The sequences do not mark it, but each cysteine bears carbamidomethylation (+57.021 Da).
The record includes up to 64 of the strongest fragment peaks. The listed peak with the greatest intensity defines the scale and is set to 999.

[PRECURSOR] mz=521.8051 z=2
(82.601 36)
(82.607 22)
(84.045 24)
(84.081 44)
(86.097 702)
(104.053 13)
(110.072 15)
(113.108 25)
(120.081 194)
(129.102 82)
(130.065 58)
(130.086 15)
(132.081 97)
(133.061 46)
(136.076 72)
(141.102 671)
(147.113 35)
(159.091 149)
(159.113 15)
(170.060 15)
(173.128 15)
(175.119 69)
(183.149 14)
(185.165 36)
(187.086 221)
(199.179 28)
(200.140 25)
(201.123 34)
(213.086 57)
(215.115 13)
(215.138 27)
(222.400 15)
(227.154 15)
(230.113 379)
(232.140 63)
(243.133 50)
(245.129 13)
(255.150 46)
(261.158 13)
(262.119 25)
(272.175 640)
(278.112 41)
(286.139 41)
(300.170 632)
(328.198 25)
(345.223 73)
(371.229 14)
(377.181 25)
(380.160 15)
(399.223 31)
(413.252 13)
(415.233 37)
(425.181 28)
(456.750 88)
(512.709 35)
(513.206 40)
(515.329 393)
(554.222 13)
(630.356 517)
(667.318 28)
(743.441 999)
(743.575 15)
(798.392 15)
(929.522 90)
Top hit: LWLDGIIGR - 0.99
PTMs: none | Molecular formula: C49H79N13O12 | Precursor error: -1.4 ppm | Cleavages seen: 7 of 8 | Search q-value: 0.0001 | Protein match: non-specific serine/threonine protein kinase (PSYICH_LOCUS4557, A0A9P0CR31) | Organism: Psylliodes chrysocephalus | Precursor neutral mass: 1041.596 Da | Order not fixed by the main ion series: G5-I6
Ions assigned:
* 86.097 = immonium L/I
* 159.091 = immonium W
* 175.119 = y(1)
* 215.115 = y(2)-NH3
* 232.140 = y(2)
* 272.175 = a(2)
* 286.139 = int. LDG
* 300.170 = b(2)
* 328.198 = y(3)-NH3
* 345.223 = y(3)
* 399.223 = int. LDGI
* 413.252 = b(3)
* 456.750 = y(8)-NH3(2+)
* 515.329 = y(5)
* 630.356 = y(6)
* 743.441 = y(7)
* 929.522 = y(8)

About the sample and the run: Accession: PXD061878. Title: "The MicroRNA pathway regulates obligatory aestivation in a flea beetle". Origin (species): Psylliodes chrysocephalus. Digestion enzyme: trypsin. Mass spectrometer Q Exactive, fragmentation HCD.